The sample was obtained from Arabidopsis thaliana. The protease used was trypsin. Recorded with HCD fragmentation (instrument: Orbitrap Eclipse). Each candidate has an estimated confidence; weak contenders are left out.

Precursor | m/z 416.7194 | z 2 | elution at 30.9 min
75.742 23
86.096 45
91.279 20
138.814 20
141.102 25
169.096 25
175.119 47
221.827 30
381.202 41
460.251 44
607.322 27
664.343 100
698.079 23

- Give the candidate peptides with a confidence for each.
  APGFGLDR, high

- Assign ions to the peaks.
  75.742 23 unassigned
86.096 45 imm(L/I)
91.279 20 unassigned
138.814 20 unassigned
141.102 25 a2
169.096 25 b2
175.119 47 y1
221.827 30 unassigned
381.202 41 y7 2+
460.251 44 y4
607.322 27 y5
664.343 100 y6
698.079 23 unassigned

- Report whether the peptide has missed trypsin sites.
  Count: 0.

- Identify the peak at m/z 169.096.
  m/z 169.096 corresponds to b2, i.e. the first 2 residues (AP), charge 1+.

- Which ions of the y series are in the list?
  y1, y4, y5, y6 and y7.